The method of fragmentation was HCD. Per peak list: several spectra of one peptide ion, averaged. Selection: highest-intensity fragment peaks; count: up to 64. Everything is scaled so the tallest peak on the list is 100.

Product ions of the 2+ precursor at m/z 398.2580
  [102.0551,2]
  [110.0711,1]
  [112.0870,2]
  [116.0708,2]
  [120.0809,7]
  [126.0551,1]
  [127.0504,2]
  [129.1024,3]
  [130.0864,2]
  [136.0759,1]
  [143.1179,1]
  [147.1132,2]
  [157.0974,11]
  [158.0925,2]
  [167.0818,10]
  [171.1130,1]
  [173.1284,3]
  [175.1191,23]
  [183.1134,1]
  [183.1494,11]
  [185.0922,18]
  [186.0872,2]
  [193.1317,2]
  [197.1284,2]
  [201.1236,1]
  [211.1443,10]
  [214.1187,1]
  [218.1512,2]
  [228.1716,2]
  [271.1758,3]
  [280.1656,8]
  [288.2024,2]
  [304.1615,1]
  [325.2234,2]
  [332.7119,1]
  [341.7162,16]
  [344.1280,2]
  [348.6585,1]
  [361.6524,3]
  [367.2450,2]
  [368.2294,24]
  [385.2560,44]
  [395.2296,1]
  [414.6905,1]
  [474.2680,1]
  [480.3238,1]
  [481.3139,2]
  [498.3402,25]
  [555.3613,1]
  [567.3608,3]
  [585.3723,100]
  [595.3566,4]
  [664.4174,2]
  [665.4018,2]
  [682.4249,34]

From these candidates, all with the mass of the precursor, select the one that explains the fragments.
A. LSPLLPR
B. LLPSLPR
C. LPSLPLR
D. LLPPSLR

C fits best.

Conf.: 99%
Matched peaks:
y5	585.3723
y3	385.2560
y6	682.4249
y4	498.3402
y3-17	368.2294
y1	175.1191
internal PS	185.0922
y6^2+	341.7162
a2	183.1494
internal PS-28	157.0974
b2	211.1443
internal PS-18	167.0818
b3-18	280.1656
y5-18	567.3608
internal SL-28	173.1284
y2-17	271.1758
y1-17	158.0925
y4-17	481.3139
y6-18	664.4174
y6-17	665.4018
y2	288.2024
b2-18	193.1317
imm R-17	112.0870
y3-18	367.2450
internal SL	201.1236
internal SL-18	183.1134
internal PSLP	395.2296
y4-18	480.3238
y6-18^2+	332.7119